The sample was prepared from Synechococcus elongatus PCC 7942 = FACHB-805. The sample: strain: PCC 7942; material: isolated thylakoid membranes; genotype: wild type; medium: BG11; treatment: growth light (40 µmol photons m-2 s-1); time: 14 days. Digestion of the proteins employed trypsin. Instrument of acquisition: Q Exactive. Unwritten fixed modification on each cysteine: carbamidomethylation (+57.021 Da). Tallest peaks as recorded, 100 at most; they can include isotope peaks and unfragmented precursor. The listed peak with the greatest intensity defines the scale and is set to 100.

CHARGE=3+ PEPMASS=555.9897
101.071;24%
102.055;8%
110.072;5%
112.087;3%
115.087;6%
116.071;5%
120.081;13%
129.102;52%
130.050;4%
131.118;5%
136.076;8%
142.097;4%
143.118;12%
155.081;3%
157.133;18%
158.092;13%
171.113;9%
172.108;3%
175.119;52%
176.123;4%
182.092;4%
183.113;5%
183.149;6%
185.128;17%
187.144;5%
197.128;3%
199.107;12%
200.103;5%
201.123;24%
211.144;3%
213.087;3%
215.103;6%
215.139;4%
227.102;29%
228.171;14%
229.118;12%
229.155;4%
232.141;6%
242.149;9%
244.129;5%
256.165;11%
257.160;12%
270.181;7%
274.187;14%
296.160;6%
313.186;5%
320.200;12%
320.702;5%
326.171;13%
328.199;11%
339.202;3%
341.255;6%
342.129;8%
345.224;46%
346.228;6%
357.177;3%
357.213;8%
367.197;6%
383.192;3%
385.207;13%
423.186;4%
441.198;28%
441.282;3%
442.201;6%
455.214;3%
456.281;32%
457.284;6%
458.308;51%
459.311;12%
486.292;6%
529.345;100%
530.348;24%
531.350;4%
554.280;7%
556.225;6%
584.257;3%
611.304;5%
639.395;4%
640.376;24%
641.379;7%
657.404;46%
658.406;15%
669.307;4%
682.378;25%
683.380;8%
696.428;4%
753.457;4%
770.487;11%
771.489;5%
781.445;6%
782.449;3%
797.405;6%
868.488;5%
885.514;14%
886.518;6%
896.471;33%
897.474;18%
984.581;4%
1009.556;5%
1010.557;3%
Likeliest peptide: VKLDPEVDLQAIAVR
Est. probability: 98%
Mods: none; Error: +0.7 ppm; Cleavages seen: 12 of 14; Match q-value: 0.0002
Assignments: 101.071 is Imm-Q, 102.055 is Imm-E, 112.087 is Imm-R-NH3, 143.118 is internal-AV-CO, 157.133 is internal-AI-CO, 158.092 is y1-NH3, 171.113 is internal-AV, 172.108 is internal-QA-CO, 175.119 is y1, 176.123 is y1 13C, 185.128 is internal-AI, 199.107 is internal-PE-CO, 200.103 is internal-QA, 201.123 is internal-LD-CO, 211.144 is b2-NH3, 213.087 is internal-DP, 215.103 is internal-VD, 227.102 is internal-PE, 228.171 is b2, 229.118 is internal-LD, 242.149 is internal-LQ, 256.165 is internal-AIA, 257.160 is y2-NH3, 274.187 is y2, 313.186 is internal-LQA, 326.171 is internal-LDP, 328.199 is y3-NH3, 341.255 is b3, 342.129 is internal-DPE, 345.224 is y3, 346.228 is y3 13C, 357.177 is internal-DLQ, 357.213 is internal-KLD, 441.198 is internal-DPEV, 441.282 is y4-NH3, 442.201 is internal-DPEV 13C, 455.214 is internal-LDPE, 456.281 is b4, 457.284 is b4 13C, 458.308 is y4, 459.311 is y4 13C, 529.345 is y5, 530.348 is y5 13C, 531.350 is y5 13C2, 554.280 is internal-PEVDL, 640.376 is y6-NH3, 641.379 is y6-NH3 13C, 657.404 is y6, 658.406 is y6 13C, 682.378 is b6, 683.380 is b6 13C, 753.457 is y7-NH3, 770.487 is y7, 771.489 is y7 13C, 781.445 is b7, 782.449 is b7 13C, 868.488 is y8-NH3, 885.514 is y8, 886.518 is y8 13C, 896.471 is b8, 897.474 is b8 13C, 984.581 is y9, 1009.556 is b9, 1010.557 is b9 13C